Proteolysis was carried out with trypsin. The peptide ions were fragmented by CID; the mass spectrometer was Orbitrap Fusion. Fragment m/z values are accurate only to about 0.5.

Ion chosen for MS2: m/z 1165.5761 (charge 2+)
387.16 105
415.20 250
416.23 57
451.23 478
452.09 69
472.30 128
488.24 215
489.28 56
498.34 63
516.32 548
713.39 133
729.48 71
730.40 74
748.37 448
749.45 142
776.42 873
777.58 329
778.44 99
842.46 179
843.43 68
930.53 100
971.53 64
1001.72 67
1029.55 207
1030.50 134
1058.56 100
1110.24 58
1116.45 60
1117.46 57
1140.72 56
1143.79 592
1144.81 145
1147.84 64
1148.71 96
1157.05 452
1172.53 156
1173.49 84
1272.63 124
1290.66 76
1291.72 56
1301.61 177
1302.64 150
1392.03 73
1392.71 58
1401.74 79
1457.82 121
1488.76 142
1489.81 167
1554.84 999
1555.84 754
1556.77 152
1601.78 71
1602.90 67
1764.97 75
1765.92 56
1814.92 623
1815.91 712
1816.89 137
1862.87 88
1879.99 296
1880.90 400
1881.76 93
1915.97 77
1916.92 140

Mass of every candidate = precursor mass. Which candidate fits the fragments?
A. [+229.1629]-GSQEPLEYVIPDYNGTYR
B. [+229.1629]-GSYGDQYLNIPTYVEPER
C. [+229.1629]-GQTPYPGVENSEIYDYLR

[+229.1629]-GQTPYPGVENSEIYDYLR, candidate C. Matched b and y ion counts: 2 for A, 0 for B and 21 for C.

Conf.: 99%
Labelled peaks: 387.16: a2, 415.20: b2, 416.23: b2 isotope, 451.23: y3, 452.09: y3 isotope, 488.24: a3, 498.34: b3-H2O, 516.32: b3, 748.37: a5, 776.42: b5, 777.58: b5 isotope, 842.46: y6, 843.43: y6 isotope, 930.53: b7, 971.53: y7, 1001.72: a8, 1029.55: b8, 1030.50: b8 isotope, 1058.56: y8, 1140.72: b9-H2O, 1157.05: precursor-H2O^2+, 1172.53: y9, 1173.49: y9 isotope, 1272.63: b10, 1301.61: y10, 1302.64: y10 isotope, 1457.82: y12, 1488.76: b12, 1554.84: y13, 1555.84: y13 isotope, 1601.78: b13, 1602.90: b13 isotope, 1764.97: b14, 1765.92: b14 isotope, 1814.92: y15, 1815.91: y15 isotope, 1862.87: b15-NH3, 1879.99: b15, 1880.90: b15 isotope, 1915.97: y16